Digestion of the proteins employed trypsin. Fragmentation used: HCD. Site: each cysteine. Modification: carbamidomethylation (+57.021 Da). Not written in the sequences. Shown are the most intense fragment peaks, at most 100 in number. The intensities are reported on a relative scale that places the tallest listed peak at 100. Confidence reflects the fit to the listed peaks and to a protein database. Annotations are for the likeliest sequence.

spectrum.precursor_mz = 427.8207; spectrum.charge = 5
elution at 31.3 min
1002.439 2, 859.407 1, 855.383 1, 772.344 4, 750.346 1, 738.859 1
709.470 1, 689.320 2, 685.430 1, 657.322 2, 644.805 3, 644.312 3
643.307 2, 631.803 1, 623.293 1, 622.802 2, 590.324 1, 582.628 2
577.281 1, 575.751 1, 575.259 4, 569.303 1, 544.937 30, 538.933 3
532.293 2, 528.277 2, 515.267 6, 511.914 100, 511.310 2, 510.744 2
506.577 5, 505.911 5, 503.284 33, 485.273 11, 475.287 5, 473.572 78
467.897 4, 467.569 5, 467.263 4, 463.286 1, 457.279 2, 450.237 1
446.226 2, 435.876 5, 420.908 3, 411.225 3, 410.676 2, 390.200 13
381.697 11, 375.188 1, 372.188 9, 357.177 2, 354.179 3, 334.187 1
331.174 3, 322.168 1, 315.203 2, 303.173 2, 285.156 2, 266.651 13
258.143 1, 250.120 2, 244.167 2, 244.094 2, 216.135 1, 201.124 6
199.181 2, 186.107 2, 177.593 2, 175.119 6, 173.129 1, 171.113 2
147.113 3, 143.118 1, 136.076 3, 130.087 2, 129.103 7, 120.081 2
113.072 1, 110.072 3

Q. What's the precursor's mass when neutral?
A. 2134.067 Da, which is the difference m/z − 1.00728 multiplied by 5.

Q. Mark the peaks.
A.
175.12  y1 +R
532.29  y5
266.65  y5²⁺
331.17  y6²⁺ +E
381.70  y7²⁺ +T
510.74  y9²⁺ +EE
575.26  y10²⁺ +E
435.88  y11³⁺ +R
473.57  y12³⁺ +I
511.91  y13³⁺ +D
544.94  y14³⁺ +V
582.63  y15³⁺ +L
216.14  b2 +KS
390.20  b4 +SS
503.28  b5 +L
515.27  y5-NH3
644.31  y6-NH3
322.17  y6-H2O²⁺
644.81  y11-NH3²⁺
285.16  b3-H2O
372.19  b4-H2O
485.27  b5-H2O
475.29  a5
173.13  int SL-CO
201.12  int SL
244.09  int EGG
375.19  int SSSL
528.28  int IREE

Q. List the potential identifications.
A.
- KSSSLVDIREEETEGGSRR (99%)